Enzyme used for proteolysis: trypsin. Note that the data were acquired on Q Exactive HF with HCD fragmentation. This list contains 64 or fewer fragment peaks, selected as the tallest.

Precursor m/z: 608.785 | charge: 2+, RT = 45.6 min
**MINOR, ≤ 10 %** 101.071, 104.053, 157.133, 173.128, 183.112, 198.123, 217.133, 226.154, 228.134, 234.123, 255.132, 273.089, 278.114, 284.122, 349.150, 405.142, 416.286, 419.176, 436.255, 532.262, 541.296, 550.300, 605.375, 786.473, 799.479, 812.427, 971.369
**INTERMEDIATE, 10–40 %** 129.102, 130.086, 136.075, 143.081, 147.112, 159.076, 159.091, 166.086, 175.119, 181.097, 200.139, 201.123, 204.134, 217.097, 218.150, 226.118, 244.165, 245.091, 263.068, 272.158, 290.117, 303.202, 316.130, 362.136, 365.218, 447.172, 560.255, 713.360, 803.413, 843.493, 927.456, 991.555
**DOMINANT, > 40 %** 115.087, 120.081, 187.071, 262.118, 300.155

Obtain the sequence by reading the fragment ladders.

A neutral mass of 1215.555 Da follows from the precursor at m/z 608.785 with charge 2+.

y ladder as read from the C-terminus, with water plus a proton (19.018) as the base:
y1 147.112: +128.094 = K
y2 218.150: +71.038 = A
y3 365.218: +147.068 = F
y4 436.255: +71.037 = A
y5 550.300: +114.045 = N
y6 713.360: +163.060 = Y
y7 812.427: +99.067 = V
y8 927.456: +115.029 = D
Subtract the last y ion from the whole peptide (MH+): 289.11 = possibly C + W

In the b series, reading runs from the N-terminus and begins at a proton (1.007):
b? 143.081: +142.074 = tentatively A + A
b? 290.117: +147.036 = M(+15.99)
b? 405.142: +115.025 = D

Result: {142.074}M(+15.99)DVYNAFAK, incomplete where a mass is shown.

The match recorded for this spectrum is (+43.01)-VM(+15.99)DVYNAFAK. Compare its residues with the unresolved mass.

The gap of 142.074 is (+43.01)-V, calculated 142.074.
Total: 1215.559 Da calculated, 1215.555 Da from the precursor.

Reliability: good, 85%
Fragment matches: 147.112 [y1] | 218.150 [y2] | 365.218 [y3] | 436.255 [y4] | 550.300 [y5] | 713.360 [y6] | 812.427 [y7] | 927.456 [y8] | 143.081 [b1] | 290.117 [b2] | 405.142 [b3] | 129.102 [y1-H2O] | 130.086 [y1-NH3] | 200.139 [y2-H2O] | 201.123 [y2-NH3] | 226.118 [b2-CH4SO] | 115.087 [a1] | 349.150 [int(YNA)] | 362.136 [int(M(+15.99)DV)] | 104.053 [immonium M] | 120.081 [immonium F] | 136.075 [immonium Y]